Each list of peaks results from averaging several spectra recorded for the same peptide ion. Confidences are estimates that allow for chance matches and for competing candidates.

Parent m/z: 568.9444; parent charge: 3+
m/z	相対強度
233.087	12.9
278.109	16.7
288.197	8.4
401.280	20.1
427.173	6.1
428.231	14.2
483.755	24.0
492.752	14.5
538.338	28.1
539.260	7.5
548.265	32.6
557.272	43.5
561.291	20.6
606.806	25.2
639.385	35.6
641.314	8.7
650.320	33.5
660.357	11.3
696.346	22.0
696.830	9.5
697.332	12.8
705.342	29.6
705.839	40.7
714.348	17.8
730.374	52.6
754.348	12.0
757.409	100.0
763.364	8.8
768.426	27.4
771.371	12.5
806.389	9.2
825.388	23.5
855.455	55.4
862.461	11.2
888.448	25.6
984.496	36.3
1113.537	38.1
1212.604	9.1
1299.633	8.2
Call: YNQSVEESETHLIR (confident, 99%)
Elemental formula: C72H113N21O27
Monoisotopic mass: 1703.8115 Da
Share of listed intensity explained: 60%
Bonds covered: 12 of 13
Ion assignments: {"288.197": "y2", "401.280": "y3", "538.338": "y4", "639.385": "y5", "768.426": "y6", "855.455": "y7", "428.231": "y7++", "984.496": "y8", "492.752": "y8++", "1113.537": "y9", "557.272": "y9++", "1212.604": "y10", "606.806": "y10++", "1299.633": "y11", "650.320": "y11++", "714.348": "y12++", "771.371": "y13++", "278.109": "b2", "548.265": "y9-H2O++", "641.314": "y11-H2O++", "705.342": "y12-H2O++", "705.839": "y12-NH3++"}

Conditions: Taxon: Zea mays. The peptide ions were fragmented by CID.